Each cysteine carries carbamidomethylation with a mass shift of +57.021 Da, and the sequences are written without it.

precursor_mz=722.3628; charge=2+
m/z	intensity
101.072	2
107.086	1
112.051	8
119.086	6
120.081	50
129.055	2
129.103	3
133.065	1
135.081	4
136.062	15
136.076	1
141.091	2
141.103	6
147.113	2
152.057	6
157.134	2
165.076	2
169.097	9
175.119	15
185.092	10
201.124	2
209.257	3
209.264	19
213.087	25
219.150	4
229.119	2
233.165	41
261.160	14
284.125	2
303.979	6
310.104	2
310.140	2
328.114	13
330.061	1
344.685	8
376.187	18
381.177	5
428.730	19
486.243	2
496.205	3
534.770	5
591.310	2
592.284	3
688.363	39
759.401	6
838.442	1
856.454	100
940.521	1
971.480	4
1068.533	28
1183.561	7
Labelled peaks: 120.081 = immonium F, 141.103 = internal PA-CO, 169.097 = internal PA, 175.119 = y(1)+, 185.092 = internal PS, 201.124 = internal LD-CO, 213.087 = internal DP, 229.119 = internal LD, 233.165 = a(2)+, 261.160 = b(2)+, 284.125 = internal DPA, 310.140 = internal PDP, 328.114 = internal DPD, 344.685 = y(6)++, 376.187 = b(3)+, 381.177 = internal PDPA, 428.730 = y(8)++, 486.243 = y(9)++, 534.770 = y(10)++, 591.310 = y(5)+, 592.284 = y(11)++, 688.363 = y(6)+, 759.401 = y(7)+, 838.442 = y(8)-H2O+, 856.454 = y(8)+, 971.480 = y(9)+, 1068.533 = y(10)+, 1183.561 = y(11)+
Ranking:
* FLDPDPAPSTLDR, secure
PTMs: none
Calculated mass: 1442.7042 Da
Intensity explained: 82%
Backbone bonds with an ion: 8 of 12
Source protein: NAC-alpha domain-containing protein 1 (Nacad, Q5SWP3)
Neutral mass: 1442.711 Da
Order not fixed by the main ion series: F1-L2, S9-D12

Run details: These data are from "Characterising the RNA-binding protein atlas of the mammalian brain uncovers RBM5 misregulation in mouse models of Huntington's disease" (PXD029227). The sample under study is from Mus musculus. Sample details: material: brain hemisphere dissociated cells; genotype: wild type (R6/2 littermate); treatment: UV cross-linked (254 nm); extract: oligo(dT) pull-down of RNA-bound peptides; method: Q Exactive HF, C18 nanoLC, DDA. The proteins had been digested by trypsin. Fragmentation mode: HCD.